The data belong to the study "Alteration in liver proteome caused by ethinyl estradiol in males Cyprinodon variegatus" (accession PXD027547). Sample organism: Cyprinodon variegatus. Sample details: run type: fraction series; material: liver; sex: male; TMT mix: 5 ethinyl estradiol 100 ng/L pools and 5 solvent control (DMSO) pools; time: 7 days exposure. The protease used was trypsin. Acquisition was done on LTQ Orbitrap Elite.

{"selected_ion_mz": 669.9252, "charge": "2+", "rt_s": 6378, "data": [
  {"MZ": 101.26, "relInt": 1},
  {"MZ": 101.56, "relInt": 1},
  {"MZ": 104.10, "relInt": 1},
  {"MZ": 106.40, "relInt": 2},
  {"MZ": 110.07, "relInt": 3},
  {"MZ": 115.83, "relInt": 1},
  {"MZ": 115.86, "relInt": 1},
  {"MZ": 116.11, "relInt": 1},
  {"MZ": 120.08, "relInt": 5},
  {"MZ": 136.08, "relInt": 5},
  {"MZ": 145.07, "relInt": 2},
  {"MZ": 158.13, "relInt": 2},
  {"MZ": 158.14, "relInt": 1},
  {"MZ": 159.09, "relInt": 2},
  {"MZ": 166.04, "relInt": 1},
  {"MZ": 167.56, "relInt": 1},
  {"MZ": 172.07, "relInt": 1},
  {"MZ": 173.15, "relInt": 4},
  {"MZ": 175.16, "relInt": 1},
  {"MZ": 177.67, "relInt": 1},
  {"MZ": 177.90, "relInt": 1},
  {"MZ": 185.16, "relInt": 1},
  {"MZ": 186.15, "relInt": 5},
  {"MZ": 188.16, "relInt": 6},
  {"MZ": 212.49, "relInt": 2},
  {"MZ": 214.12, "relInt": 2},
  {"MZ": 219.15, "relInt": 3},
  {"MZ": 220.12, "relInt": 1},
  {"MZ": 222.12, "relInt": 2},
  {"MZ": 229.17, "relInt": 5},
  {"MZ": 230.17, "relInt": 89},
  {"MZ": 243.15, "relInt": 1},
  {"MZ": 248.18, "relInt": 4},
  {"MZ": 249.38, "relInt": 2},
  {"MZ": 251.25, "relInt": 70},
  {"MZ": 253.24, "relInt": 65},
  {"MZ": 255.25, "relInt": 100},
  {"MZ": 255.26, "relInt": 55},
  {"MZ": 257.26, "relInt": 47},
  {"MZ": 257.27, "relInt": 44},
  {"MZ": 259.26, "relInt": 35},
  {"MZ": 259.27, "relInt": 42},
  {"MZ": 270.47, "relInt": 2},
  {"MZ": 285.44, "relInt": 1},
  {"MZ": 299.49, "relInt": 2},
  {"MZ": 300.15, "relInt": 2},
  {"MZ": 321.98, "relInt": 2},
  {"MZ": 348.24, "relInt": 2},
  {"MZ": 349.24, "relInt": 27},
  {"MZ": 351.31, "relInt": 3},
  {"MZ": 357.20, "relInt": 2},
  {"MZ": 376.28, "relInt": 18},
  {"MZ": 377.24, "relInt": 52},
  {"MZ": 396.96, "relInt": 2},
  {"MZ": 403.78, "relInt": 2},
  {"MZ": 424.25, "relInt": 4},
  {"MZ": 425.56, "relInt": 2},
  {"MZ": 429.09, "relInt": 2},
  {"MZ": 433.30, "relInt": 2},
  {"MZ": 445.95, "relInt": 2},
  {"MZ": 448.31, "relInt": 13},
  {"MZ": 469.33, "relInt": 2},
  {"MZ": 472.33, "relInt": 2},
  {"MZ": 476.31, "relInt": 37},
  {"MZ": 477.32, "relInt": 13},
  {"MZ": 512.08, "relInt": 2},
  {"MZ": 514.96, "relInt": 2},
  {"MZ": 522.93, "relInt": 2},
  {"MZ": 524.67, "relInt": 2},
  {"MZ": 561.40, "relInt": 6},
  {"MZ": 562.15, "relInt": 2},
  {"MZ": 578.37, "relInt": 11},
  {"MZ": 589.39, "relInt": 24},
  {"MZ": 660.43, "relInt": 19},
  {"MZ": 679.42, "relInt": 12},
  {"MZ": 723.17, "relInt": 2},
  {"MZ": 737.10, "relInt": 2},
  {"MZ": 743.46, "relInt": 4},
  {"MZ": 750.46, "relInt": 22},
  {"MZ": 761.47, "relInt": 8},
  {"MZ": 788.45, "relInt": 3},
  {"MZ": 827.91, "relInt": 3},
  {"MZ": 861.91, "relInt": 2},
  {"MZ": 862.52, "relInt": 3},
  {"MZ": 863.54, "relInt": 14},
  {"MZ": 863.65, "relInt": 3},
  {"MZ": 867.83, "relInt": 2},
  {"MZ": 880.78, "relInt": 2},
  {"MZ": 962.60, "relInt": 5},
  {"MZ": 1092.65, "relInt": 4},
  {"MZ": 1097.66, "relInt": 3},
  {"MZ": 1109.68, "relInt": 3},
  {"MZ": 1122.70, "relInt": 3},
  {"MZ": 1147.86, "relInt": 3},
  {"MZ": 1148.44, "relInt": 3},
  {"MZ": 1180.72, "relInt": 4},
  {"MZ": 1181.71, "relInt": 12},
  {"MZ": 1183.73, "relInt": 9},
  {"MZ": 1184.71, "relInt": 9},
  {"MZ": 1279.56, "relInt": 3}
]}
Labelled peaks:
120.08 F immonium
230.17 intact tag
349.24 a1
376.28 y1
377.24 b1
448.31 a2
476.31 b2
477.32 y2
561.40 a3
578.37 y3
589.39 b3
660.43 b4
679.42 y4
743.46 b5-H2O
750.46 y5
761.47 b5
862.52 b6
863.54 y6
Shortlist:
#1 [TMT6plex]-FVIATTTK[TMT6plex] [99%]
Modified residues: a TMT 6/10/11-plex tag on the N-terminus and a TMT 6/10/11-plex tag on K8 | Formula: C57[13C]8H109N11[15N]2O16 | Calculated monoisotopic mass: 1337.8324 Da | Precursor mass error: +2.5 ppm | Explained intensity: 37% | Backbone bonds with an ion: 7 of 7 | From protein: Large ribosomal subunit protein eL6 (A0A3Q2EC37) | Residues: 164-171 | Species: Cyprinodon variegatus | Observed mass: 1337.836 Da | Order not shown by the fragments: none